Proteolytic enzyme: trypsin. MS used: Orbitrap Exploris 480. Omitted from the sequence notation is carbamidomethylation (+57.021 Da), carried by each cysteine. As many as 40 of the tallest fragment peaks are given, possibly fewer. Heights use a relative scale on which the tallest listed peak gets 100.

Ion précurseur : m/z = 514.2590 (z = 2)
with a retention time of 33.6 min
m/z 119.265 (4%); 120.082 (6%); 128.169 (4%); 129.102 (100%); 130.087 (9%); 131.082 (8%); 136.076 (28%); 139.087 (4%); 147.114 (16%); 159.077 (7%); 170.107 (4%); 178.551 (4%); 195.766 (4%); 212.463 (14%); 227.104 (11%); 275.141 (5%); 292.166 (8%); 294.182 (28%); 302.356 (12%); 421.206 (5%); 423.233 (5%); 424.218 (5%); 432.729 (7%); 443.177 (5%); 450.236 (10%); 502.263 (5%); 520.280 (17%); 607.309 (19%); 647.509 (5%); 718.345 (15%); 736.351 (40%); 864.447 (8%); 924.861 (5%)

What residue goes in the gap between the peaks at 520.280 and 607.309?
Measured gap 87.029 versus residue mass 87.032: a match to serine (S).

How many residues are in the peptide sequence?
It contains 8 residues.

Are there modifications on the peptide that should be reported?
No modification to report.

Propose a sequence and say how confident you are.
YKESPEFK
Certainty: very strong, 99%

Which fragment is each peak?
147.114 -> y1; 294.182 -> y2; 520.280 -> y4; 607.309 -> y5; 736.351 -> y6; 864.447 -> y7; 432.729 -> y7++; 292.166 -> b2; 421.206 -> b3; 129.102 -> y1-H2O; 130.087 -> y1-NH3; 502.263 -> y4-H2O; 718.345 -> y6-H2O; 424.218 -> y7-NH3++; 275.141 -> b2-NH3; 227.104 -> PE internal; 443.177 -> ESPE internal; 120.082 -> imm(F); 136.076 -> imm(Y)

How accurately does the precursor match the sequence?
Against the calculated m/z of 514.2584, the error is +1.2 ppm.